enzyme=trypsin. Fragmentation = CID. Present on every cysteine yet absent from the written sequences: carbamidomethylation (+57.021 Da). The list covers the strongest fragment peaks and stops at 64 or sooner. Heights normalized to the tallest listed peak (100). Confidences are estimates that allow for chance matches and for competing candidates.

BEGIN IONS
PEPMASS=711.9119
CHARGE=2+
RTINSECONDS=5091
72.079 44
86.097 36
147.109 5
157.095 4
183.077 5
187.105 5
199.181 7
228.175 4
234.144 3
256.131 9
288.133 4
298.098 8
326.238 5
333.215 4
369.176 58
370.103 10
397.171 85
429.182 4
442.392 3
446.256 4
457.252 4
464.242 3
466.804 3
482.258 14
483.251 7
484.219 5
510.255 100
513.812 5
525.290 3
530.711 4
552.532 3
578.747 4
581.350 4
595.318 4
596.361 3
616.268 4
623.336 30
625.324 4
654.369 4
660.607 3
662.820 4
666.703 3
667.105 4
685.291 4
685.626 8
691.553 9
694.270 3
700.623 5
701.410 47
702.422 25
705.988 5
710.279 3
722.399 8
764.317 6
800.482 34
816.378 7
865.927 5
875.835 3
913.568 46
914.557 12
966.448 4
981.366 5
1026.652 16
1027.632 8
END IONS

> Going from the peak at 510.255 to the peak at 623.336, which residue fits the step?
Difference 113.081, in line with leucine or isoleucine (L/I) (residue mass 113.084).

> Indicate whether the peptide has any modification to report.
Yes, modified as follows: cyclisation to pyroglutamate on the N-terminus.

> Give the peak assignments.
147.109	y1 +K
234.144	y2 +S
333.215	y3 +V
701.410	y7
800.482	y8 +V
913.568	y9 +I
1026.652	y10 +I
183.077	b2 +(pyro)-QA
298.098	b3 +D
397.171	b4 +V
510.255	b5 +I
623.336	b6 +I
722.399	b7 +V
369.176	a4
482.258	a5
72.079	V immonium
86.097	L/I immonium

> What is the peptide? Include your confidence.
{"(pyro)-QADVIIVPGTIVSK": "firm, 99%"}

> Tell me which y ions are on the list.
y1, y2, y3, y7, y8, y9 and y10.

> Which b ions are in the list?
b2, b3, b4, b5, b6 and b7.

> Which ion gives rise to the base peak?
m/z 510.255 = b5; the first 5 residues (QADVI), charge 1+.